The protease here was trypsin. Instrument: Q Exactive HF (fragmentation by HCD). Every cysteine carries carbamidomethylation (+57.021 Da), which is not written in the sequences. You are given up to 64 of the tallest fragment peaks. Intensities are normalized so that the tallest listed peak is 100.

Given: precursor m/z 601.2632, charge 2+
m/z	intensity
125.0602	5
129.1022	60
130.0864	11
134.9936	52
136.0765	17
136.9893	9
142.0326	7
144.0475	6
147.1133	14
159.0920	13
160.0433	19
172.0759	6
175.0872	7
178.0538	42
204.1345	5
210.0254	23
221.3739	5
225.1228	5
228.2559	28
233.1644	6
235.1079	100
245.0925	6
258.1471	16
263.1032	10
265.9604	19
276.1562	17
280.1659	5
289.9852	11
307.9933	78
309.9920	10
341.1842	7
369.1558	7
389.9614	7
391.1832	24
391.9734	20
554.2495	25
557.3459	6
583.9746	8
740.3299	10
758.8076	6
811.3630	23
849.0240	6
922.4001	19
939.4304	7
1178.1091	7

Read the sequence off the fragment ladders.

The neutral mass of the precursor (m/z 601.2632, 2+) is 1200.512 Da.

From the C-terminus, the y series, with water plus one proton (19.018) as its origin:
y1 147.1133: +128.0955 = K
y2 276.1562: +129.0429 = E
y3 391.1832: +115.0270 = D
y4 554.2495: +163.0663 = Y
y5 740.3299: +186.0804 = W
y6 811.3630: +71.0331 = A
y7 939.4304: +128.0674 = Q
Spacing between the final y ion and MH+: 262.09 = maybe D + F, or M + M; order not shown

Reading, N- to C-terminus: [262.09]QAWYDEK (unresolved stretches are given as masses).

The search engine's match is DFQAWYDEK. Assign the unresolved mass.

262.09 = DF (calculated 262.095)
Calculated mass 1200.509 Da; observed 1200.512 Da.

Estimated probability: 99%
Identified fragments:
ion	m/z
y1-H2O	129.1022
y1-NH3	130.0864
imm Y	136.0765
y1	147.1133
imm W	159.0920
a2	235.1079
b2-H2O	245.0925
y2-H2O	258.1471
b2	263.1032
y2	276.1562
y3	391.1832
y4	554.2495
y5	740.3299
y6	811.3630
y7-NH3	922.4001
y7	939.4304